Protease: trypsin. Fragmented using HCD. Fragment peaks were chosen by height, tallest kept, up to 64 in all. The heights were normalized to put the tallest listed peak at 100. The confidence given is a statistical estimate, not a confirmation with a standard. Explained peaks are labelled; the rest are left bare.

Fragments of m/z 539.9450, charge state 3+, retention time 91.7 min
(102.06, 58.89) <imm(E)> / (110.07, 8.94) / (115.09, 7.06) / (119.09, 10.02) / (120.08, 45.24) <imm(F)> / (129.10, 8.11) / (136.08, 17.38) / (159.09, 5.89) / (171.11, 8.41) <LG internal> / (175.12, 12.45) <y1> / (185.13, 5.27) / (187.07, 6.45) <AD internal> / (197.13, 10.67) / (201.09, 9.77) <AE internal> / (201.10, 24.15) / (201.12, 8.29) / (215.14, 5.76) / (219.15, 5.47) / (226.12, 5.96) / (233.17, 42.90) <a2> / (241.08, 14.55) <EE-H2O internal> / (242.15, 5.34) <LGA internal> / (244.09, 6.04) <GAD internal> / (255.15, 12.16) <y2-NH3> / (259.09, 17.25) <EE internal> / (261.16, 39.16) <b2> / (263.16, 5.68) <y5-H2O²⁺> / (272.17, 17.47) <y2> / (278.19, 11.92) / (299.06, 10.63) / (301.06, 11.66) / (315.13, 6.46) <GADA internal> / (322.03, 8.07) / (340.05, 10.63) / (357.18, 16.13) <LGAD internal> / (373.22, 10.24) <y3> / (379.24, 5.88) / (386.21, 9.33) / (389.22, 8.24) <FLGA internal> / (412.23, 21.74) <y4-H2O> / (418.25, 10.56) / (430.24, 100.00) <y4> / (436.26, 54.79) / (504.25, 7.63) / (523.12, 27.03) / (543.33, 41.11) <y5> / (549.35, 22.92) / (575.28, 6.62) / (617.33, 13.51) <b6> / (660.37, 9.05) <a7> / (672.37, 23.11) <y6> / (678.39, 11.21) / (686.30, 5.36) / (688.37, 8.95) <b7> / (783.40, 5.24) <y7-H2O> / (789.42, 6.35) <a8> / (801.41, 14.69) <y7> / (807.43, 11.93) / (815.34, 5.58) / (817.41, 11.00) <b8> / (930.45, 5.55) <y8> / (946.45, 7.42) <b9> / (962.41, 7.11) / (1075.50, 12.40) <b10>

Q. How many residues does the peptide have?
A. 15 amino acid residues.

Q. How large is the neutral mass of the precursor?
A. Result 1616.813 Da; calc: (m/z − 1.00728) × 3.

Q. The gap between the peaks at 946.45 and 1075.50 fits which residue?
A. The match is glutamate (E): gap 129.05, residue mass 129.04.

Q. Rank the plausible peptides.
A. IFLGADAEEEIGTPR, probability 0.99

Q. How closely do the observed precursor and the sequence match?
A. The m/z should be 539.9421 in theory, so the error is +5.3 ppm.

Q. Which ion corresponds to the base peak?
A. The ion observed at m/z 430.24 is y4. It represents the last 4 residues (GTPR), charge 1+.

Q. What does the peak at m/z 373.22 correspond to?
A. m/z 373.22 is labelled y3, which refers to the last 3 residues (TPR), charge 1+.